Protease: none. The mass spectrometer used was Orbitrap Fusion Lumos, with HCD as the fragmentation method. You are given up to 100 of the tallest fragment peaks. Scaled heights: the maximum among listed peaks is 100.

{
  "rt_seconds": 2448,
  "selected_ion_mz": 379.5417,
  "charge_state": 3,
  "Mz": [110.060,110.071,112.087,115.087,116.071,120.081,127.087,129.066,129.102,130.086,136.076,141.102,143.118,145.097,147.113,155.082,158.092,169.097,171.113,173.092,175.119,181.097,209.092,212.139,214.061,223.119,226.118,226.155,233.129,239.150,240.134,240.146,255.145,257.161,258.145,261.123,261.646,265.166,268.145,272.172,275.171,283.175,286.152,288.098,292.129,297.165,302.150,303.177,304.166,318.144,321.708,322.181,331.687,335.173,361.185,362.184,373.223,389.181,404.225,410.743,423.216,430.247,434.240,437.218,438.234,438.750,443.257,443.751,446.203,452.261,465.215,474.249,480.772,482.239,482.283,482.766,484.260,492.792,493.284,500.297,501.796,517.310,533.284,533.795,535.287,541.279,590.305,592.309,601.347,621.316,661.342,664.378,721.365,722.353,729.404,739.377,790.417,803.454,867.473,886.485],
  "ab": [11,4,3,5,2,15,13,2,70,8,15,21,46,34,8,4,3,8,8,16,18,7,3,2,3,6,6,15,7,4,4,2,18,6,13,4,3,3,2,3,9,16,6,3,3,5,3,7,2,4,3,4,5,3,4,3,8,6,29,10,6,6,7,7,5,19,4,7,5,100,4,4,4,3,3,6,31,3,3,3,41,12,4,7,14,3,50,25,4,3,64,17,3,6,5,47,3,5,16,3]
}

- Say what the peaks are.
  147.113: y(1)+, 275.171: y(2)+, 438.234: y(3)+, 535.287: y(4)+, 268.145: y(4)++, 592.309: y(5)+, 739.377: y(6)+, 867.473: y(7)+, 434.240: y(7)++, 482.766: y(8)++, 322.181: y(8)+++, 533.284: y(9)++, 173.092: b(2)+, 129.102: y(1)-H2O+, 130.086: y(1)-NH3+, 257.161: y(2)-H2O+, 258.145: y(2)-NH3+, 722.353: y(6)-NH3+, 474.249: y(8)-NH3++, 155.082: b(2)-H2O+, 423.216: b(8)-NH3++, 145.097: a(2)+, 302.150: internal-FGP, 318.144: internal-GPY, 373.223: internal-PKF, 389.181: internal-PYQ, 430.247: internal-PKFG, 446.203: internal-GPYQ, 465.215: internal-FGPY, 120.081: imm(F), 136.076: imm(Y)

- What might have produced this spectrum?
  ATPKFGPYQK
Confidence: confident
Competing matches: none